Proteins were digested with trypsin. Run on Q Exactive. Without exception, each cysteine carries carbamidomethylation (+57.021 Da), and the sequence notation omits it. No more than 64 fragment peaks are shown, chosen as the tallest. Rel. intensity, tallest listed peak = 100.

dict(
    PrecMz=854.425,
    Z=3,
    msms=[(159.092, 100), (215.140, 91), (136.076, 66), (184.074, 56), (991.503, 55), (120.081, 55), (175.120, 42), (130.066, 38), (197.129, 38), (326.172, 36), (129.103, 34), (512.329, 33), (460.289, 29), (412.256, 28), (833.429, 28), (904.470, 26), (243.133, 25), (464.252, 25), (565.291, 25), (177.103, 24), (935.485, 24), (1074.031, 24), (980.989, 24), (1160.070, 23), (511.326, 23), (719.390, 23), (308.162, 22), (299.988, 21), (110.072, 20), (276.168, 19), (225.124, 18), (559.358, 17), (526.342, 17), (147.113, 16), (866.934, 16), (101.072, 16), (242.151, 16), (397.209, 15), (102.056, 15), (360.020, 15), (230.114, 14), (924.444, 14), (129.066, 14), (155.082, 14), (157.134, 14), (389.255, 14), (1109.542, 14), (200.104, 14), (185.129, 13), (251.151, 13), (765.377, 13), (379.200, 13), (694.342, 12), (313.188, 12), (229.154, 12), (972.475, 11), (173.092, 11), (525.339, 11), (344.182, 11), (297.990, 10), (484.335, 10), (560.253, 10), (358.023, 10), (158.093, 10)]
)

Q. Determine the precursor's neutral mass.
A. The calculation (m/z − 1.00728) × 3 returns 2560.253 Da.

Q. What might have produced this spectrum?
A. EITAWLDRVENGWSANCVAITR - 99%

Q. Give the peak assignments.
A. y1 175.120, y2 276.168, y3 389.255, y4 460.289, y5 559.358, y6 719.390, y7 833.429, y8 904.470, y9 991.503, y15++ 866.934, y16++ 924.444, y17++ 980.989, y18++ 1074.031, y19++ 1109.542, y20++ 1160.070, b2 243.133, b3 344.182, y1-NH3 158.093, y17-NH3++ 972.475, b2-H2O 225.124, b3-H2O 326.172, b4-H2O 397.209, a1 102.056, a2 215.140, int. TA-H2O 155.082, int. AI-CO 157.134, int. TA 173.092, int. AI 185.129, immonium W 159.092